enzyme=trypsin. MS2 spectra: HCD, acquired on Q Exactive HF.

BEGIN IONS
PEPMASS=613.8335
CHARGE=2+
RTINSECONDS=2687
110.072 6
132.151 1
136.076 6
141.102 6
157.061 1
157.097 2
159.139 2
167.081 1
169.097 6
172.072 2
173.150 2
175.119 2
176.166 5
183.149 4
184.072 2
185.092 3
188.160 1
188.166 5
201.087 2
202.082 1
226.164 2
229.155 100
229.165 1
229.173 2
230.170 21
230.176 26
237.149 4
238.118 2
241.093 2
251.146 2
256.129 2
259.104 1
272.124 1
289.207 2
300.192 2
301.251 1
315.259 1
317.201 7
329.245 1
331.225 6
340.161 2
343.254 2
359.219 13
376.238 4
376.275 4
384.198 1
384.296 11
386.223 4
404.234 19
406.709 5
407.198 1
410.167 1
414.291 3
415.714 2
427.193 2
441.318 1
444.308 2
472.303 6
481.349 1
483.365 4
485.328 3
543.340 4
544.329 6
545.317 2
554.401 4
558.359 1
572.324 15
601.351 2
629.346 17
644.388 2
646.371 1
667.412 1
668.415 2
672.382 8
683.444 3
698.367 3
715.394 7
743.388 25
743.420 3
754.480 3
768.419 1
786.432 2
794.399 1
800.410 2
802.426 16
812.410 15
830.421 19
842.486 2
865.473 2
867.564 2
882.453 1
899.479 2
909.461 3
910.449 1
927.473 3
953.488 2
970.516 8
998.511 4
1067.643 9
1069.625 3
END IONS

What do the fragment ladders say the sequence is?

The neutral mass calculated from the precursor m/z 613.8335 and charge 2+ is 1225.652 Da.

b ladder from the N-terminus, baseline proton = 1.007:
b1 317.201: +316.194 = S with the terminal +229.16
b2 404.234: +87.033 = S
b4 572.324: +168.090 = tentatively A + P, order unknown
b5 629.346: +57.022 = G
b6 743.388: +114.042 = N
b7 830.421: +87.033 = S
b8 927.473: +97.052 = P
b9 998.511: +71.038 = A
Between the last b ion and the whole peptide (MH+ - H2O): 210.14 = tentatively L/I + P, order unknown

Reading, N- to C-terminus: [TMT6plex]-SS<168.090>GNSPA<210.14> (unresolved stretches are given as masses).

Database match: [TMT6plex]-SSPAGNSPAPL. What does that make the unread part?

Gap 168.090 -> PA (168.090)
Gap 210.14 -> PL (210.137)
Calculated mass 1225.651 Da; observed 1225.652 Da.

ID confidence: confident
Annotation:
229.155 y2
743.388 b6
230.170 tag ion
404.234 b2
830.421 b7
629.346 b5
802.426 a7
572.324 b4
812.410 b7-H2O
970.516 a9
715.394 a6
317.201 b1
544.329 a4
141.102 internal PA-CO
169.097 internal PA
376.238 a2
998.511 b9
386.223 b2-H2O
185.092 internal SP
927.473 b8
909.461 b8-H2O
256.129 internal SPA
241.093 internal GNS-H2O
899.479 a8
289.207 a1
427.193 internal PAGNS
172.072 internal GN
238.118 internal SPA-H2O
184.072 internal NS-H2O
340.161 internal PAGN
601.351 a5
300.192 y3
157.097 internal SP-CO
167.081 internal SP-H2O
259.104 internal GNS
202.082 internal NS